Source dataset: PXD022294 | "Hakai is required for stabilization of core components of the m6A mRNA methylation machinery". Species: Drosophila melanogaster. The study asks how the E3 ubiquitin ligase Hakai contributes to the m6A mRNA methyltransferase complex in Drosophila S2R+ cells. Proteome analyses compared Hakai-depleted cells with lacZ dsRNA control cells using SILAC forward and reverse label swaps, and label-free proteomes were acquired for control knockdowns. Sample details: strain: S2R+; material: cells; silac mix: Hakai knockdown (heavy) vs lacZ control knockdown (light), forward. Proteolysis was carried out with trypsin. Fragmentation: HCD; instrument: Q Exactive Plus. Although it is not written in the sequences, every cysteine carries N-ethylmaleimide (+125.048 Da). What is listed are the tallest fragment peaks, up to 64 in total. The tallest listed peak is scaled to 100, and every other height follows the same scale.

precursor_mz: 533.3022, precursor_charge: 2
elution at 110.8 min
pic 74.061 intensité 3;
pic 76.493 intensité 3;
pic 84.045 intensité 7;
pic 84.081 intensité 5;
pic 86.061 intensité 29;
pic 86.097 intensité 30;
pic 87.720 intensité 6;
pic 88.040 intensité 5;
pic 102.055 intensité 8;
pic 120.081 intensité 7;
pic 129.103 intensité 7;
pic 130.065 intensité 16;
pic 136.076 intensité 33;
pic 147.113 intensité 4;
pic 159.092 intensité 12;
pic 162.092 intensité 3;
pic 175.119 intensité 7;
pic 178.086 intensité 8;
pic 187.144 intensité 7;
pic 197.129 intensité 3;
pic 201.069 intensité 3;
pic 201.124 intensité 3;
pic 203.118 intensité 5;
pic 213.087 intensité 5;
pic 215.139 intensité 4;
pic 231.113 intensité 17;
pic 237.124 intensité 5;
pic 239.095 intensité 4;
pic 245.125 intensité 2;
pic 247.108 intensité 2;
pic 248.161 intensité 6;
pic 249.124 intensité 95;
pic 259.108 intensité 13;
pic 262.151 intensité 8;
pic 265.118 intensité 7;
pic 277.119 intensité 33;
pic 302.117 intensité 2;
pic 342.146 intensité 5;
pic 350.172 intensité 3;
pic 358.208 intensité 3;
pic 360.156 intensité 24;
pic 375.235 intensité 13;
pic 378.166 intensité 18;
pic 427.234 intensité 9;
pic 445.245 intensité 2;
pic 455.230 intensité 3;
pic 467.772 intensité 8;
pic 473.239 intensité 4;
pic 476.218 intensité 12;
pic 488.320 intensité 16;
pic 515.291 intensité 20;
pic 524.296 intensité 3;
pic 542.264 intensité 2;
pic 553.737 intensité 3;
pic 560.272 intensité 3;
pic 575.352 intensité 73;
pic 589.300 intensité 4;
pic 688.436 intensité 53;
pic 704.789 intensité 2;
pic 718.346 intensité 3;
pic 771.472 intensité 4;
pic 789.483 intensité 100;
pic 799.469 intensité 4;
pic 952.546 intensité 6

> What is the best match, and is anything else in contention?
(+42.01)-AYTLSILSR
Confidence in the match: good

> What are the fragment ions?
175.119 [y1]; 262.151 [y2]; 375.235 [y3]; 488.320 [y4]; 575.352 [y5]; 688.436 [y6]; 789.483 [y7]; 952.546 [y8]; 277.119 [b2]; 378.166 [b3]; 245.125 [y2-NH3]; 358.208 [y3-NH3]; 771.472 [y7-H2O]; 467.772 [y8-H2O++]; 259.108 [b2-H2O]; 360.156 [b3-H2O]; 473.239 [b4-H2O]; 560.272 [b5-H2O]; 86.061 [a1]; 249.124 [a2]; 350.172 [a3]; 524.296 [prec-H2O++]; 187.144 [internal TL-CO]; 197.129 [internal TL-H2O]; 201.124 [internal LS]; 215.139 [internal TL]; 237.124 [internal YT-CO]; 247.108 [internal YT-H2O]; 265.118 [internal YT]; 74.061 [imm. T]; 86.097 [imm. L/I]; 136.076 [imm. Y]

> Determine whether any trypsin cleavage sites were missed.
Count: 0.

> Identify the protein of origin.
SD23213p (Fim-RD, D0IQI3), residues 498 to 506 (shared; other genes: 2).

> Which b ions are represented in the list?
b2 and b3.

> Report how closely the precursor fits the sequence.
Calculated m/z 533.3006 implies an error of +3.0 ppm.